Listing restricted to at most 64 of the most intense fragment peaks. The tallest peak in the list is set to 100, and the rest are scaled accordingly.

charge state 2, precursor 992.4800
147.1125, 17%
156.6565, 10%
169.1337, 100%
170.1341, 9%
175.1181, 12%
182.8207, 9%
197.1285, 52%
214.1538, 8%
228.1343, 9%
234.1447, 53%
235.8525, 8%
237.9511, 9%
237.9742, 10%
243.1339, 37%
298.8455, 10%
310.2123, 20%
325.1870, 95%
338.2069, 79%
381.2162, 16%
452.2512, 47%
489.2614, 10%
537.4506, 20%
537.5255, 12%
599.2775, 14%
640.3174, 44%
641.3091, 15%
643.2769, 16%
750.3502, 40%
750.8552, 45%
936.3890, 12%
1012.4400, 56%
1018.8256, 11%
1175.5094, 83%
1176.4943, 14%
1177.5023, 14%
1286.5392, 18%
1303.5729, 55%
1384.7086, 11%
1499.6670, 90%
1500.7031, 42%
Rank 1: Q[+0.9840]LIEPVQYDEQGMAFSK 0.75; alternatively QLIEPVQYDEQGMAFSK as its M+1 isotope 0.25
Protein: Small ribosomal subunit protein uS9m (MRPS9, P82933); Residues: 255-271; Measured neutral mass: 1982.945 Da
Fragment matches for the leading candidate:
147.1125 y1
234.1447 y2
381.2162 y3
452.2512 y4
640.3174 y6
1012.4400 y9
1175.5094 y10
1303.5729 y11
1499.6670 y13
750.3502 y13 2+
243.1339 b2
1286.5392 y11-NH3
643.2769 y11-H2O 2+
338.2069 b3-H2O
169.1337 internal PV-CO
197.1285 internal PV
228.1343 internal VQ
325.1870 internal PVQ
750.8552 y13 2+ M+1

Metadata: Organism: Homo sapiens. Experimental condition: material: erythroid cells differentiated from umbilical cord blood; fraction: SCX fraction 2; method: label-free, Q Exactive. enzyme=trypsin. Fragmented using HCD.